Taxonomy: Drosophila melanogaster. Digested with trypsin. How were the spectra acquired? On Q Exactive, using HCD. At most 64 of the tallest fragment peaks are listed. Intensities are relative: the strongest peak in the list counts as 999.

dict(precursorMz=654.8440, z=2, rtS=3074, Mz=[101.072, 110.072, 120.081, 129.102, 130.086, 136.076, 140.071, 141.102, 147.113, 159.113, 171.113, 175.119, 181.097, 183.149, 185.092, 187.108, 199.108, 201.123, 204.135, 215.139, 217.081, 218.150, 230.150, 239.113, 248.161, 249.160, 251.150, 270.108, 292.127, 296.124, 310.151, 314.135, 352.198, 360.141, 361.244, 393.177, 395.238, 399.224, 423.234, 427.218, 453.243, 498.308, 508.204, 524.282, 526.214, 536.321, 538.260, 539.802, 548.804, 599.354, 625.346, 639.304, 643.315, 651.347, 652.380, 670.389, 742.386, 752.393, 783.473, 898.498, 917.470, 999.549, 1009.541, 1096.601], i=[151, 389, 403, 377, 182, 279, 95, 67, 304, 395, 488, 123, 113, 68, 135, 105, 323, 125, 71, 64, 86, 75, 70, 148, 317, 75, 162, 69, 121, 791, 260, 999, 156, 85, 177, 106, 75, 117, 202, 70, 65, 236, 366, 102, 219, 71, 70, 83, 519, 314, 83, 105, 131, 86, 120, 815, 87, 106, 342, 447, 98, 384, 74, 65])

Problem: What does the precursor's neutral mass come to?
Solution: Result 1307.673 Da; calc: (m/z − 1.00728) × 2.

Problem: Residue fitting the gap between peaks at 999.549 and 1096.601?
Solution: The peaks are 97.052 apart, matching proline (P) with residue mass 97.053.

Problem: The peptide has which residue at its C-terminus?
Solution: Lysine (K)

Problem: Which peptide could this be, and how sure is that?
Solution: {"[Gln->pyro-Glu]-QTPTDIATHLTK": 0.99}

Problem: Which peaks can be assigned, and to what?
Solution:
147.11,y1
248.16,y2
361.24,y3
498.31,y4
599.35,y5
670.39,y6
783.47,y7
898.50,y8
999.55,y9
1096.60,y10
548.80,y10^2
526.21,b5
639.30,b6
129.10,y1-18
130.09,y1-17
230.15,y2-18
652.38,y6-18
539.80,y10-18^2
292.13,b3-18
393.18,b4-18
508.20,b5-18
185.09,a2
171.11,int TP-28
181.10,int TP-18
199.11,int TP
215.14,int LT
217.08,int TD
239.11,int TH
251.15,int HL
296.12,int PTD-18
310.15,int ATH
314.14,int PTD
352.20,int THL
423.23,int IATH
427.22,int PTDI
453.24,int THLT
101.07,Imm-Q
110.07,Imm-H

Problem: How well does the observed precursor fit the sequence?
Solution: Calculated m/z 654.8433 implies an error of +1.0 ppm.

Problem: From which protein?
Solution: Smr domain-containing protein (Dmel\CG7139, Q9XZ11), residues 688 to 699 (shared; other genes: 1).

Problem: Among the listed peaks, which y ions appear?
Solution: y1, y2, y3, y4, y5, y6, y7, y8, y9 and y10.

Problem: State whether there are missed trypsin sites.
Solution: None.